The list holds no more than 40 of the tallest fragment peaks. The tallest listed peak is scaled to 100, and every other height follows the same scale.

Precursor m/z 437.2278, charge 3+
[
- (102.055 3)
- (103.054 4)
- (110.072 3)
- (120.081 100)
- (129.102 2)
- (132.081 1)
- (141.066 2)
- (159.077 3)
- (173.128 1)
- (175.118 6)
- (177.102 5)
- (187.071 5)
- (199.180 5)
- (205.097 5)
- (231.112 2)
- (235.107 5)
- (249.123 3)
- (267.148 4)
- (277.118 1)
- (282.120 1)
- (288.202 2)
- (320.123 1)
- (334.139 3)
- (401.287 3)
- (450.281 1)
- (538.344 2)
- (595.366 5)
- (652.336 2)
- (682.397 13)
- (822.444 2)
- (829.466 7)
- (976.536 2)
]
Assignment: FGEFFSGHLLR (near certain, 99%)
Modified residues: none; Calculated monoisotopic mass: 1308.6615 Da; Error: +0.0 ppm; Bond coverage: 9 of 10; Protein match: Fatty acid desaturase domain-containing protein (PCOR1329_LOCUS39282, A0ABN9THY7); Neutral mass: 1308.662 Da
Fragment annotation:
ion	m/z
imm E	102.055
imm H	110.072
imm F	120.081
int. GE-CO	159.077
y1	175.118
a2	177.102
int. GE	187.071
b2	205.097
int. FS	235.107
int. EF-CO	249.123
int. EF	277.118
int. SGH	282.120
y2	288.202
b3	334.139
y3	401.287
y4	538.344
y5	595.366
y6	682.397
y7	829.466
y8	976.536

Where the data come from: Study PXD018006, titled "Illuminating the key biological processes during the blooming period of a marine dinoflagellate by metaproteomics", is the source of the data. Organism of origin: Prorocentrum donghaiense. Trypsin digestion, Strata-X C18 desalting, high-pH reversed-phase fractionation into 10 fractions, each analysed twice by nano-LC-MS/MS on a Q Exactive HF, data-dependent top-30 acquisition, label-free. The sample: material: cells (field phytoplankton); setting: coastal sea, dinoflagellate bloom area; extract: tryptic peptides, high-pH reversed-phase fraction. The peptides result from digestion with trypsin. Instrument: Q Exactive HF (fragmentation by HCD).